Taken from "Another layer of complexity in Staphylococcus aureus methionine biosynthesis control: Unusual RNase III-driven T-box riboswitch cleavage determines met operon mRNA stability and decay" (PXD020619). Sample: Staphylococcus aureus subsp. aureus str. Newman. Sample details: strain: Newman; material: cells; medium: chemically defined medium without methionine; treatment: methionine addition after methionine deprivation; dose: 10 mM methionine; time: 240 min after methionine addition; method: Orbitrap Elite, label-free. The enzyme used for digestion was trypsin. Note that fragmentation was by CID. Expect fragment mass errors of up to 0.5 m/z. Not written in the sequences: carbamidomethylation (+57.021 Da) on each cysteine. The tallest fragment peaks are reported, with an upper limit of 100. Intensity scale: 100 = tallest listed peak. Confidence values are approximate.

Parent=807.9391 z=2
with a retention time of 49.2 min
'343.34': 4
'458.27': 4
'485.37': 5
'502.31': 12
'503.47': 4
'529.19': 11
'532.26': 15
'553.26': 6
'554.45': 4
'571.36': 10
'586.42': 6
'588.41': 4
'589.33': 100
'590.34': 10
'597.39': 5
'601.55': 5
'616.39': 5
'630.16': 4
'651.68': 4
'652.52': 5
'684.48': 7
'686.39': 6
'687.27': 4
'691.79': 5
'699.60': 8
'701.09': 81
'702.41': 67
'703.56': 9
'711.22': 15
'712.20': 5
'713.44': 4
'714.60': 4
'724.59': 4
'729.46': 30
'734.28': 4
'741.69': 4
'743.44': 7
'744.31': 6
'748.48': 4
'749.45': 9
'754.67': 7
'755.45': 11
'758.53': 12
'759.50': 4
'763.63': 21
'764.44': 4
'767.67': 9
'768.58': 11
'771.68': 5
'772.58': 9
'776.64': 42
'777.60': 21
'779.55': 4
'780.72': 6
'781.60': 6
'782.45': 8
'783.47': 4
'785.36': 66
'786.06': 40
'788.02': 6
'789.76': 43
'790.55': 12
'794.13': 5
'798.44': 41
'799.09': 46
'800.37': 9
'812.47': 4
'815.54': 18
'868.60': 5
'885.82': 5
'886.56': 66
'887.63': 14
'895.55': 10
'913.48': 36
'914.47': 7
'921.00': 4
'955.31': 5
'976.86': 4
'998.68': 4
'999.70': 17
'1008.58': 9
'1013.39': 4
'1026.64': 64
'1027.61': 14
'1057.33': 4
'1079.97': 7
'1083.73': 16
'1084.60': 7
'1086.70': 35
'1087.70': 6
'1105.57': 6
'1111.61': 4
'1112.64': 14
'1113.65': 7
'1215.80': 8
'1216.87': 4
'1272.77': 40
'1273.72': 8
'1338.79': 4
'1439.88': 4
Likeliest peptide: VDKGESIAIIGPSGSGK
Estimated confidence: secure
Chemical formula: C69H119N19O25
Precursor mass error: +0.7 ppm
Backbone bonds with an ion: 11 of 16
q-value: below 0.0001
Protein match: ABC transporter, ATP-binding protein (NWMN_2353, A0A0H3KAB0)
Residues: 25-41
Precursor neutral mass: 1613.864 Da
Interpreted peaks: 343.34 [b3], 529.19 [b5], 532.26 [y6], 571.36 [y7-H2O], 588.41 [a6], 589.33 [y7], 590.34 [y7+i], 616.39 [b6], 684.48 [y8-H2O], 701.09 [y15²⁺], 702.41 [y8], 703.56 [y8+i], 729.46 [b7], 749.45 [y16-H2O²⁺], 758.53 [y16²⁺], 782.45 [b8-H2O], 799.09 [p-H2O²⁺], 800.37 [b8], 815.54 [y9], 868.60 [y10-H2O], 886.56 [y10], 887.63 [y10+i], 895.55 [b9-H2O], 913.48 [b9], 914.47 [b9+i], 998.68 [a10], 999.70 [y11], 1008.58 [b10-H2O], 1026.64 [b10], 1027.61 [b10+i], 1083.73 [b11], 1084.60 [b11+i], 1086.70 [y12], 1087.70 [y12+i], 1215.80 [y13], 1216.87 [y13+i], 1272.77 [y14], 1273.72 [y14+i]